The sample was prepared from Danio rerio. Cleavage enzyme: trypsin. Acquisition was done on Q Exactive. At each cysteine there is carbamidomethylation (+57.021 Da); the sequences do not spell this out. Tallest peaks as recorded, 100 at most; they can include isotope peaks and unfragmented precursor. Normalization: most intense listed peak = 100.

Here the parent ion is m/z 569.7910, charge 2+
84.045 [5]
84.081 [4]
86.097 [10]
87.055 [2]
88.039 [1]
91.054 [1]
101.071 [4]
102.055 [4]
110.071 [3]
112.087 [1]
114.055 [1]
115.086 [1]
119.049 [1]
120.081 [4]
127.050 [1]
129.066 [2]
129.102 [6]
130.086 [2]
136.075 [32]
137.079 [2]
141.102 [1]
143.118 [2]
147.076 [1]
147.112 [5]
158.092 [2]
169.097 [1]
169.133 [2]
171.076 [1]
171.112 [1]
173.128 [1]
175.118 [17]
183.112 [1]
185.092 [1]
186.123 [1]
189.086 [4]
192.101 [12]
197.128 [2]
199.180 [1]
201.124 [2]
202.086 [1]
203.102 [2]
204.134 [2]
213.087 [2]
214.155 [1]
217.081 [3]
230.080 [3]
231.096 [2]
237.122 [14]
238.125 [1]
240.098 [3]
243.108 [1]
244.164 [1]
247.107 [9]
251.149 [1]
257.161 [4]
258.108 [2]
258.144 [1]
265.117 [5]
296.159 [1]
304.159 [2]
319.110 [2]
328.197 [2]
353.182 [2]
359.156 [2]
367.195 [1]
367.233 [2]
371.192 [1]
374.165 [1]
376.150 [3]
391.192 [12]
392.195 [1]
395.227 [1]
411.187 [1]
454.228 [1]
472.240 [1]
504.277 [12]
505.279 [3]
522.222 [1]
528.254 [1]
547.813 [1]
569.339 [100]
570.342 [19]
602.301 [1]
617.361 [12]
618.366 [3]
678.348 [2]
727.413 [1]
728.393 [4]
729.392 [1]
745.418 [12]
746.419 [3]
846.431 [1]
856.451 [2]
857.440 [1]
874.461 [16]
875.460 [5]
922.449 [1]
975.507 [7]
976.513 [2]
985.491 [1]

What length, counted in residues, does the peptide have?
9 residues.

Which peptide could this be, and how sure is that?
YTEQLISER 99%

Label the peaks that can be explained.
136.075 (immonium Y); 175.118 (y(1)); 874.461 (y(7)); 237.122 (a(2)); 504.277 (y(4)); 391.192 (y(3)); 617.361 (y(5)); 745.418 (y(6)); 86.097 (immonium L/I); 247.107 (b(2)-H2O); 975.507 (y(8)); 265.117 (b(2)); 875.460 (y(7) M+1); 84.045 (immonium E-H2O); 101.071 (immonium Q); 728.393 (y(6)-NH3); 102.055 (immonium E); 189.086 (int SE-CO); 217.081 (int SE); 618.366 (y(5) M+1); 746.419 (y(6) M+1); 240.098 (int EQ-H2O); 376.150 (b(3)-H2O); 505.279 (y(4) M+1); 158.092 (y(1)-NH3); 856.451 (y(7)-H2O); 359.156 (int TEQ); 353.182 (int EQL-H2O); 976.513 (y(8) M+1); 137.079 (immonium Y M+1); 213.087 (int TE-H2O); 258.108 (int EQ); 203.102 (int TE-CO); 231.096 (int TE); 201.124 (int IS); 304.159 (y(2)); 374.165 (y(3)-NH3); 727.413 (y(6)-H2O); 392.195 (y(3) M+1); 173.128 (int IS-CO); 857.440 (y(7)-NH3); 472.240 (int TEQL); 112.087 (immonium R-NH3); 522.222 (b(4)); 238.125 (a(2) M+1); 183.112 (int IS-H2O); 371.192 (int EQL); 729.392 (y(6)-NH3 M+1)

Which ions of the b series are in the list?
b2 and b4.

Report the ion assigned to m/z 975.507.
The peak at m/z 975.507 belongs to y(8), i.e. the last 8 residues (TEQLISER), charge 1+.

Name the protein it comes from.
NADH dehydrogenase [ubiquinone] 1 alpha subcomplex subunit 5 (ndufa5, Q5BJA2), residues 47 to 55.